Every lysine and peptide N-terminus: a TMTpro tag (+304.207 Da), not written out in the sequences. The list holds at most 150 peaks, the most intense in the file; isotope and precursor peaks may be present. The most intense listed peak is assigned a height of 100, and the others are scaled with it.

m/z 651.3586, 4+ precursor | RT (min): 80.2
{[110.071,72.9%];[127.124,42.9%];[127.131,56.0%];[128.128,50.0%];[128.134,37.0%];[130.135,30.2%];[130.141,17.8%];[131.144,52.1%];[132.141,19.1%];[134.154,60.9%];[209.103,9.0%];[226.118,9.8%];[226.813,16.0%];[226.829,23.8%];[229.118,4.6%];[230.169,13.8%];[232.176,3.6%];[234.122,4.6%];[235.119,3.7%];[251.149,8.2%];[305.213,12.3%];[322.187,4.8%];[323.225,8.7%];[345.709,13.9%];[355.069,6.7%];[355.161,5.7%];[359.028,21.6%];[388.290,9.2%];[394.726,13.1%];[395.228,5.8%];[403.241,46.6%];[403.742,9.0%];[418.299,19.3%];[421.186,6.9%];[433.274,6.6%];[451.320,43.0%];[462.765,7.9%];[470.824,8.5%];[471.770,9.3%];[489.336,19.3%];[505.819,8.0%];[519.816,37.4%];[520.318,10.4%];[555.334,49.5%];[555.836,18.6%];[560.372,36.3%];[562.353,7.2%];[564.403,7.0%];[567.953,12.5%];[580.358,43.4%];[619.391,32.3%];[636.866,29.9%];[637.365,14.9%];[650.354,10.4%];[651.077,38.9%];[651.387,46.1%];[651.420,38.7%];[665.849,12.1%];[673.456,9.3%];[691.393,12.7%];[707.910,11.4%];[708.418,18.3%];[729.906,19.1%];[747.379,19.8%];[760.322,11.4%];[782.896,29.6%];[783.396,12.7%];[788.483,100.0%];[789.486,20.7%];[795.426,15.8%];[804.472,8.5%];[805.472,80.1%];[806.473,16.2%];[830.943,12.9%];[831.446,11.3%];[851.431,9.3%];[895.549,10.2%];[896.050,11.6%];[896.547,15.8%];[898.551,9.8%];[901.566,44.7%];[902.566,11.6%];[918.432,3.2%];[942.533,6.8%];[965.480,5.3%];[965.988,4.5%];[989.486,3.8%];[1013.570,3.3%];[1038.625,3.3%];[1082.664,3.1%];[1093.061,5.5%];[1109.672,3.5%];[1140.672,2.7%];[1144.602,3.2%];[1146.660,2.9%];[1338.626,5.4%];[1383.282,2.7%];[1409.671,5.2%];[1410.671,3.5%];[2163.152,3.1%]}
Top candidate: LAALDLHAYWMAHPQEK (very high, 99%)
Formula: C108[13C]14H186N26[15N]4O30S
Precursor error: +1.2 ppm
Fragment assignments: 451.320 y(1), 580.358 y(2), 708.418 y(3), 805.472 y(4), 403.241 y(4)++, 942.533 y(5), 471.770 y(5)++, 1013.570 y(6), 1144.602 y(7), 665.849 y(8)++, 747.379 y(9)++, 782.896 y(10)++, 851.431 y(11)++, 567.953 y(11)+++, 965.480 y(13)++, 1093.061 y(16)++, 418.299 b(1), 489.336 b(2), 560.372 b(3), 673.456 b(4), 788.483 b(5), 901.566 b(6), 1038.625 b(7), 519.816 b(7)++, 1109.672 b(8), 555.334 b(8)++, 636.866 b(9)++, 729.906 b(10)++, 795.426 b(11)++, 830.943 b(12)++, 562.353 y(2)-H2O, 691.393 y(3)-NH3, 345.709 y(3)-H2O++, 394.726 y(4)-NH3++, 462.765 y(5)-H2O++, 209.103 internal HA, 226.118 internal PQ, 229.118 internal LD, 235.119 internal HP, 251.149 internal LH, 322.187 internal LHA, 355.161 internal PQE, 421.186 internal AYW, 110.071 immonium H, 305.213 intact tag, 127.124 tag reporter, 127.131 tag reporter, 128.128 tag reporter, 128.134 tag reporter, 130.135 tag reporter, 130.141 tag reporter, 131.144 tag reporter, 132.141 tag reporter, 134.154 tag reporter, 395.228 y(4)-NH3++ M+1, 403.742 y(4)++ M+1, 520.318 b(7)++ M+1, 555.836 b(8)++ M+1, 637.365 b(9)++ M+1, 783.396 y(10)++ M+1, 789.486 b(5) M+1, 806.473 y(4) M+1, 831.446 b(12)++ M+1, 902.566 b(6) M+1, 965.988 y(13)++ M+1

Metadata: The proteins underwent trypsin digestion. Instrument used: Orbitrap Fusion Lumos.